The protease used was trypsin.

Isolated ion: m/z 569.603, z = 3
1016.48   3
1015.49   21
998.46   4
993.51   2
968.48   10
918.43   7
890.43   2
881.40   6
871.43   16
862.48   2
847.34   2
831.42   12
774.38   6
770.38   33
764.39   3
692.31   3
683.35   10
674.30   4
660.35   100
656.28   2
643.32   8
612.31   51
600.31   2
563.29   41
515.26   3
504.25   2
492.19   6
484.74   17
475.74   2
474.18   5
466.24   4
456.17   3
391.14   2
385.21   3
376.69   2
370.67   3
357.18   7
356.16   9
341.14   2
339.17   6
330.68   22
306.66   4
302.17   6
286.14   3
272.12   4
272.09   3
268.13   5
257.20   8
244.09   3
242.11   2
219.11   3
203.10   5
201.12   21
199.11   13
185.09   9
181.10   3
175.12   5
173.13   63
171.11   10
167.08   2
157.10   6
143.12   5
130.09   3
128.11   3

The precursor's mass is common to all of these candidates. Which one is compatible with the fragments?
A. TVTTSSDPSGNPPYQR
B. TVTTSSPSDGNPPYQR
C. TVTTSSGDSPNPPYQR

Candidate A, TVTTSSDPSGNPPYQR.

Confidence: confident, 99%
Fragment annotation:
y(5)	660.35
a(2)	173.13
y(4)	563.29
y(5)(2+)	330.68
b(2)	201.12
y(9)	1015.49
y(7)	831.42
int PSGN	356.16
int PS	185.09
y(5)-NH3	643.32
y(8)	918.43
y(6)	774.38
int PS-CO	157.10
b(3)	302.17
y(1)	175.12
int TT	203.10
b(7)-H2O	674.30
y(3)	466.24
y(9)-NH3	998.46
b(7)	692.31
b(4)-H2O	385.21
int PS-H2O	167.08
int PSG	242.11
int TSSD	391.14